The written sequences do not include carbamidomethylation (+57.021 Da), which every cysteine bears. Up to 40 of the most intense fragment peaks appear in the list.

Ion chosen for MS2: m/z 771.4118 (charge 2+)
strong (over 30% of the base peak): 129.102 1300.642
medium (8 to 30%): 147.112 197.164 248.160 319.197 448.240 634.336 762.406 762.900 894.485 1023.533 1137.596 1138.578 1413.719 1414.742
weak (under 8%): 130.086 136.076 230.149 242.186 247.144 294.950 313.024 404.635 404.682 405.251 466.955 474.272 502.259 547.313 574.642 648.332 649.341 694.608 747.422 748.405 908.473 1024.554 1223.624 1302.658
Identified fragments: 129.102 -> y1-H2O+; 130.086 -> y1-NH3+; 136.076 -> immonium Y; 147.112 -> y1+; 230.149 -> y2-H2O+; 242.186 -> b2+; 248.160 -> y2+; 319.197 -> y3+; 405.251 -> b3+; 448.240 -> y4+; 502.259 -> b4-NH3+; 547.313 -> y5+; 634.336 -> y6+; 648.332 -> b5+; 747.422 -> y7+; 762.406 -> parent-H2O++; 762.900 -> parent-NH3++; 894.485 -> y8+; 908.473 -> b7+; 1023.533 -> y9+; 1137.596 -> y10+; 1223.624 -> b10+; 1300.642 -> y11+; 1413.719 -> y12+
Best match: KIYNEFISVQ[Deamidated]ATK, near certain
PTMs: deamidation on Q10; Elemental formula: C71H112N16O22; Monoisotopic mass: 1540.8137 Da; Precursor error: -3.0 ppm; Backbone bonds with an ion: 12 of 12; Taxon: Homo sapiens; Precursor neutral mass: 1540.809 Da; Residues the ladder does not order: none

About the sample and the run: The origin of the sample is Homo sapiens. Protease used: trypsin. MS2 fragmentation method: HCD.